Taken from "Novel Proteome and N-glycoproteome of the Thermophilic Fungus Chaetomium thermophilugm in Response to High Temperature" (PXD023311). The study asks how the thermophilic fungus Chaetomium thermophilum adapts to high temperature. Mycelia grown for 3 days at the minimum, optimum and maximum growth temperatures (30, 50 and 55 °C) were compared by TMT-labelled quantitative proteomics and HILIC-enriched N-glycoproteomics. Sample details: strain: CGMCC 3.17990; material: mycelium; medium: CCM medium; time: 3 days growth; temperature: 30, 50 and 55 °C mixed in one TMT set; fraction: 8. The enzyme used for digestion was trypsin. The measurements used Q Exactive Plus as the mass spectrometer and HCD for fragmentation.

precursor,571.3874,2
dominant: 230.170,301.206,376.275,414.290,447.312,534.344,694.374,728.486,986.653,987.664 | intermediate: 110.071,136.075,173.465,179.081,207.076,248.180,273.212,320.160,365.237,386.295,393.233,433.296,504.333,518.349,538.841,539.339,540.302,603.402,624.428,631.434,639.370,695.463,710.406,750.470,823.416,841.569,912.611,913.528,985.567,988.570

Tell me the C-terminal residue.
K, that is, lysine.

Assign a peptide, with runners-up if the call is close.
- (+229.16)-ALPLAAK(+229.16) (secure, 99%)

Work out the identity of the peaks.
230.170: whole tag | 273.212: a1 | 301.206: b1 | 376.275: y1 | 386.295: a2 | 414.290: b2 | 447.312: y2 | 518.349: y3 | 624.428: b4 | 631.434: y4 | 695.463: b5 | 728.486: y5 | 841.569: y6